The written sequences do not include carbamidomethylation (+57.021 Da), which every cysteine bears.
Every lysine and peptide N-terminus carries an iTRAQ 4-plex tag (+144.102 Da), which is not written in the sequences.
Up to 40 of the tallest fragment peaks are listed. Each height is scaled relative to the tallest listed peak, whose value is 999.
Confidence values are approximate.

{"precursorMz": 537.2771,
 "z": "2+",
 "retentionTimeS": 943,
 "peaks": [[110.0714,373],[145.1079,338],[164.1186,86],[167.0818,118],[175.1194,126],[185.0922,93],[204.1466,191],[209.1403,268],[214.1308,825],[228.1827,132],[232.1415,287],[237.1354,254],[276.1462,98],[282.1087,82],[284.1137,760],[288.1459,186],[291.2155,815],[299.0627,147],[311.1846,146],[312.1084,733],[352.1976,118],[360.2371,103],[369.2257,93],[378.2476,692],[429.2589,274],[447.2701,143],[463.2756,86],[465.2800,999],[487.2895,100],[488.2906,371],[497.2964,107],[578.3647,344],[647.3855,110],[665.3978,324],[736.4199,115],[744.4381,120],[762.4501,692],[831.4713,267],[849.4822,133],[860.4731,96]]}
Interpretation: S[Phospho]PSLSSK - secure
Chemical formula: C37[13C]6H77N10[15N]2O17P
Cleavages seen: 6 of 6
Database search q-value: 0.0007
Neutral mass: 1072.540 Da
Order not fixed by the main ion series: none
Marked peaks: 145.1079 = cleaved tag, 167.0818 = internal PS-H2O, 185.0922 = internal PS, 284.1137 = a(1), 291.2155 = y(1), 311.1846 = b(2)-H3PO4, 312.1084 = b(1), 360.2371 = y(2)-H2O, 378.2476 = y(2), 447.2701 = y(3)-H2O, 465.2800 = y(3), 488.2906 = prec-H3PO4²⁺, 578.3647 = y(4), 647.3855 = y(5)-H2O, 665.3978 = y(5), 744.4381 = y(6)-H2O, 762.4501 = y(6)

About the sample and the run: Origin (species): Homo sapiens. IMAC phosphopeptide enrichment, iTRAQ labelling (metastatic 116/117, parent 114/115), SCX fractionation, reversed-phase LC-MS/MS on LTQ Orbitrap Velos with HCD or CID fragmentation. Recorded for this sample: strain: HCT116; material: cells; extract: IMAC phosphopeptide enrichment; itraq mix: metastatic clone (116, 117) and non-metastatic parent clone (114, 115). Enzymatic digestion was performed using trypsin. The experiment used LTQ Orbitrap Velos as its mass spectrometer.